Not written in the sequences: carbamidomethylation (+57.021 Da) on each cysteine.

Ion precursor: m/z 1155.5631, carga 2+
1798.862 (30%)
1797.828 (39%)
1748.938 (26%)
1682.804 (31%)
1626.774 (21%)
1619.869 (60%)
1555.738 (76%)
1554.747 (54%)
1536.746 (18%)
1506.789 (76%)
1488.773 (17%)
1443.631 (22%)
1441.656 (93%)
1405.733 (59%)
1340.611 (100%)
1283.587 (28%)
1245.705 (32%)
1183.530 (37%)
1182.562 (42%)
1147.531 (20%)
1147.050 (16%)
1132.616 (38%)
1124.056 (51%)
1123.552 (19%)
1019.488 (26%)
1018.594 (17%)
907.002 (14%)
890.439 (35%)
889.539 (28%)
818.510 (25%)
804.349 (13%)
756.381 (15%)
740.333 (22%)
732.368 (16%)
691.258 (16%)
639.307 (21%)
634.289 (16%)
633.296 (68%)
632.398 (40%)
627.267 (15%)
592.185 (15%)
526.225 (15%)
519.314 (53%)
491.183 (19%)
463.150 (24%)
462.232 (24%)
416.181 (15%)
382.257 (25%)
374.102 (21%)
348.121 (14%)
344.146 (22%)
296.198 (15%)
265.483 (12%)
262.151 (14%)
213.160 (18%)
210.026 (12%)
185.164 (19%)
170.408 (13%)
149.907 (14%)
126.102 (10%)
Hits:
1. VEDM(+15.99)AELTCLNEASVLHNLK(+8.01) (99%)
PTMs: oxidation on M4 and a heavy SILAC label on K20
Chemical formula: C90[13C]6H160N24[15N]2O35S2
Monoisotopic mass: 2309.1123 Da
Mass error: -0.3 ppm
Matched intensity: 36%
Neutral mass: 2309.112 Da
Residues the ladder does not order: V1-D3, S14-V15, N18-K20
Peak identities:
1798.862 (30%) "none"
1797.828 (39%) "none"
1748.938 (26%) "y15"
1682.804 (31%) "none"
1626.774 (21%) "none"
1619.869 (60%) "y14"
1555.738 (76%) "none"
1554.747 (54%) "none"
1536.746 (18%) "none"
1506.789 (76%) "y13"
1488.773 (17%) "y13-18"
1443.631 (22%) "none"
1441.656 (93%) "none"
1405.733 (59%) "y12"
1340.611 (100%) "none"
1283.587 (28%) "none"
1245.705 (32%) "y11"
1183.530 (37%) "none"
1182.562 (42%) "none"
1147.531 (20%) "none"
1147.050 (16%) "prec-17^2"
1132.616 (38%) "y10"
1124.056 (51%) "none"
1123.552 (19%) "none"
1019.488 (26%) "none"
1018.594 (17%) "y9"
907.002 (14%) "none"
890.439 (35%) "none"
889.539 (28%) "y8"
818.510 (25%) "y7"
804.349 (13%) "b7"
756.381 (15%) "none"
740.333 (22%) "none"
732.368 (16%) "none"
691.258 (16%) "b6"
639.307 (21%) "none"
634.289 (16%) "none"
633.296 (68%) "none"
632.398 (40%) "y5"
627.267 (15%) "b6-64"
592.185 (15%) "none"
526.225 (15%) "none"
519.314 (53%) "y4"
491.183 (19%) "b4"
463.150 (24%) "EDM(+15.99)A internal"
462.232 (24%) "none"
416.181 (15%) "none"
382.257 (25%) "y3"
374.102 (21%) "none"
348.121 (14%) "M(+15.99)AE internal"
344.146 (22%) "b3"
296.198 (15%) "none"
265.483 (12%) "none"
262.151 (14%) "none"
213.160 (18%) "none"
210.026 (12%) "none"
185.164 (19%) "none"
170.408 (13%) "none"
149.907 (14%) "none"
126.102 (10%) "none"

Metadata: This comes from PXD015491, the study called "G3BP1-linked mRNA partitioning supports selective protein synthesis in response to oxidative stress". The sample under study is from Homo sapiens. The study asks how the stress granule nucleator G3BP1 partitions mRNAs and proteins under arsenite-induced oxidative stress in prostate cancer PC-3 cells. For proteomics, APEX proximity labelling compared heavy SILAC cells expressing APEX-G3BP1 with light SILAC cells expressing empty APEX vector, with or without arsenite. Biotinylated proteins were pulled down with streptavidin and the light and heavy samples were mixed per run. Conditions of this sample: strain: PC-3; material: cells; extract: streptavidin pull-down of APEX-biotinylated proteins; silac mix: light empty-vector APEX control and heavy APEX-G3BP1. Protease for the digest: trypsin. Data were collected with HCD fragmentation on Orbitrap Fusion Lumos.